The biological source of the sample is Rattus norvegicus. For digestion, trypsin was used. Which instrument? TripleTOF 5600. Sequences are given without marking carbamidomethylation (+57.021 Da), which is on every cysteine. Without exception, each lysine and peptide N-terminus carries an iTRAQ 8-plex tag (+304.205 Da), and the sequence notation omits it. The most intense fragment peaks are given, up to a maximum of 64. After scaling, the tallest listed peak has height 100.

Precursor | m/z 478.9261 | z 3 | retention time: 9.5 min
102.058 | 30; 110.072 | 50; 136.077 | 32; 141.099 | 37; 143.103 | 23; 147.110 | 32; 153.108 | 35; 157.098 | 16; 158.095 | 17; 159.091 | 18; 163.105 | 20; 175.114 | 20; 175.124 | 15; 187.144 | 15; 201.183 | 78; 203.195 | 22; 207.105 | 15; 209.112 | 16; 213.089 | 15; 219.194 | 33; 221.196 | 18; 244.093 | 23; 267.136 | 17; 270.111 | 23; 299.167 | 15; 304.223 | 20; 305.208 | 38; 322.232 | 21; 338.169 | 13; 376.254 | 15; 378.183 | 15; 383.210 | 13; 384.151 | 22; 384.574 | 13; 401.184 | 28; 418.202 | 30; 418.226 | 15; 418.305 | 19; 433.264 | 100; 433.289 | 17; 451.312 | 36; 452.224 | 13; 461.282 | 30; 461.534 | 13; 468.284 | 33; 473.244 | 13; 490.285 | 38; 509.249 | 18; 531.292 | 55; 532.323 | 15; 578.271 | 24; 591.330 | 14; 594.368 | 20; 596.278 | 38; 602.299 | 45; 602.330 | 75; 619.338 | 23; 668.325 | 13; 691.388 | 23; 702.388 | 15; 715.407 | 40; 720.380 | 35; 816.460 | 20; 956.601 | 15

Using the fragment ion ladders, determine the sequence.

A neutral mass of 1433.756 Da follows from the precursor at m/z 478.9261 with charge 3+.

Here is the y series, read from the C-terminus and starting from water plus a proton (19.018):
y ion 418.202: +399.184 = a gap (residues unknown)
y ion 531.292: +113.090 = L/I
y ion 602.330: +71.038 = A
y ion 715.407: +113.077 = L/I
y ion 816.460: +101.053 = T
Gap from the last y ion to MH+: 618.30 = a gap (residues unknown)

b series, read from the N-terminus, starting from a proton (1.007):
b1 433.264: +432.257 = Q with the terminal +304.21
b2 490.285: +57.021 = G
b3 619.338: +129.053 = E
b4 720.380: +101.042 = T

The steps fix QGETLAL(399.184 Da), where a mass stands for residues that they leave open. Mass does not tell L from I, so L stands for either.

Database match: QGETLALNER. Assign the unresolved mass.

399.184: NER, 399.187 by calculation
Peptide mass: 1433.778 Da (calculated).

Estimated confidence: very strong
Fragment assignments:
m/z 158.10: y1-NH3
m/z 401.18: y3-NH3
m/z 418.20: y3
m/z 433.26: b1
m/z 473.24: y8^2+
m/z 490.29: b2
m/z 531.29: y4
m/z 591.33: a3
m/z 602.30: b3-NH3
m/z 602.33: y5
m/z 619.34: b3
m/z 715.41: y6
m/z 720.38: b4
m/z 816.46: y7